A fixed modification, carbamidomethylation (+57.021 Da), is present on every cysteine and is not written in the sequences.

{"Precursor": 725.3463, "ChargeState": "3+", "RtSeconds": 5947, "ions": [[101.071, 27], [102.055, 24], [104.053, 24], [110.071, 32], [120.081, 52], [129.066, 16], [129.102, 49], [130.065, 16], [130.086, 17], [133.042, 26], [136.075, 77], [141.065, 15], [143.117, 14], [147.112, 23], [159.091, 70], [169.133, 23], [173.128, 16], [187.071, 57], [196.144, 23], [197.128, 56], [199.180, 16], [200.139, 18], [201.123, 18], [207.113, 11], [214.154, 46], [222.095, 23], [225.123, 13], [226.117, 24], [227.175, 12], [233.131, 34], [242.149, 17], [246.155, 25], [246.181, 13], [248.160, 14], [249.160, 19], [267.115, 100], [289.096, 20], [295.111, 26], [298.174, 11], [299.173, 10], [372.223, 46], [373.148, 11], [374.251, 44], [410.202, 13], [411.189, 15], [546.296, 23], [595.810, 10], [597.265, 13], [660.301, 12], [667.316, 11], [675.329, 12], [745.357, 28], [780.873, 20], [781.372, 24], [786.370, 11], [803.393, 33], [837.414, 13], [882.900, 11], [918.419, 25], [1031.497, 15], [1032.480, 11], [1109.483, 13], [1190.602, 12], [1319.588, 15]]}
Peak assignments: 147.11 [y1 +K], 374.25 [y3 +AR], 546.30 [y5 +GN(+0.98)], 675.33 [y6 +E], 803.39 [y7 +Q], 918.42 [y8 +D], 1031.50 [y9 +L], 1319.59 [y11 +CQ], 660.30 [y11++], 745.36 [y13++ +GL], 780.87 [y14++ +A], 242.15 [b2 +QL], 299.17 [b3 +G], 129.10 [y1-H2O], 130.09 [y1-NH3], 786.37 [y7-NH3], 225.12 [b2-NH3], 410.20 [b4-H2O], 411.19 [b4-NH3], 597.27 [b5-NH3], 667.32 [b6-H2O], 837.41 [b8-H2O], 101.07 [a1], 214.15 [a2], 373.15 [GEW internal], 102.06 [Imm-E], 133.04 [Imm-C(cam)], 159.09 [Imm-W], 781.37 [y14++ isotope]
Interpretation: QLGEWAGLCQLDQEGN(+0.98)ARK - 99%
Formula: C91H144N28O32S | Calculated mass: 2173.0222 Da | Precursor error: -2.4 ppm | Intensity explained: 42% | Bond coverage: 12 of 18 | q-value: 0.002 | From protein: 40S ribosomal protein S12 (DASC09_016530, A0AAV5QHS4) | Location: 96-114 | Observed mass: 2173.017 Da | Order taken from the database: Q1-L2, E4-W5, G7-L8, C9-Q10, G15-N16, A17-R18

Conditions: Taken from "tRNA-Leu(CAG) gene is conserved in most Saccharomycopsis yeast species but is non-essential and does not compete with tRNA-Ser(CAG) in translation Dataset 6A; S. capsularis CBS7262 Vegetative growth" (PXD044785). Sample from Saccharomycopsis capsularis. Cells scraped from YPD agar; Preomics iST lysis, LysC/trypsin digestion, optional iST column fractionation; C18 nanoLC (60 min for fractions, 180 min for whole lysate) on Q Exactive, DDA top-12 HCD. The sample: strain: CBS7262; material: cells; time: vegetative growth, 3 days; medium: YPD agar. The proteins underwent trypsin digestion. Mass spectrometer Q Exactive, fragmentation HCD.